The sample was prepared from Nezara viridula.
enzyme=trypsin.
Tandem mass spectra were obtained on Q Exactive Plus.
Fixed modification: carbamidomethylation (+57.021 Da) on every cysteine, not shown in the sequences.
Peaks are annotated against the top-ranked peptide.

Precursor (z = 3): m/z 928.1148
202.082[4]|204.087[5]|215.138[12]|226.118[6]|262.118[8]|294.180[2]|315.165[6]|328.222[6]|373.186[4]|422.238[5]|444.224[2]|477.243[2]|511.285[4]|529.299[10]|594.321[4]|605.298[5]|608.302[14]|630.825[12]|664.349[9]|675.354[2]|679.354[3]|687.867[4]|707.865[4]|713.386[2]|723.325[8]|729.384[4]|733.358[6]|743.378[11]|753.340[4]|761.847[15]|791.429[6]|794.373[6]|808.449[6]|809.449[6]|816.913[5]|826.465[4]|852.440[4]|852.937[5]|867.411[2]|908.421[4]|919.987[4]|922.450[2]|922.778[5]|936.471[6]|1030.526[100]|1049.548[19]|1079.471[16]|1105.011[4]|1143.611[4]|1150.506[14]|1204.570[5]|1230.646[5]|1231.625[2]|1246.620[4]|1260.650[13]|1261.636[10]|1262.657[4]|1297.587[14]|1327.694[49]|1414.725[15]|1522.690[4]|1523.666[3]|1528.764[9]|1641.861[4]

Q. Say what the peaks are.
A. 294.180 y2 | 422.238 y4 | 608.302 y6 | 723.325 y7 | 794.373 y8 | 908.421 y9 | 1079.471 y11 | 1150.506 y12 | 1297.587 y13 | 1522.690 y15 | 761.847 y15^2 | 867.411 y17^2 | 1204.570 y23^2 | 262.118 b3 | 936.471 b9 | 1049.548 b10 | 1260.650 b12 | 630.825 b12^2 | 679.354 b13^2 | 743.378 b14^2 | 816.913 b15^2 | 852.440 b16^2 | 1030.526 b20^2 | 753.340 y15-NH3^2 | 922.450 precursor-NH3^3 | 215.138 int. IT | 226.118 int. PQ | 373.186 int. PQF | 444.224 int. PQFA | 852.937 b16^2 isotope | 922.778 precursor-NH3^3 isotope

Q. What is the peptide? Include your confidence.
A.
  GGFITVSHHLPNPQFAGNNAN[Deamidated]GEGAFK	very high, 99%

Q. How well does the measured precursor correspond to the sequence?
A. theoretical_mz=928.1159; error=-1.2 ppm.

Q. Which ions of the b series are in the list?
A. b3, b9, b10, b12, b13, b14, b15, b16 and b20.

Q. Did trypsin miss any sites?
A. None present.

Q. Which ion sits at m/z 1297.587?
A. What appears at m/z 1297.587 is y13, namely the last 13 residues (FAGNNANGEGAFK), charge 1+.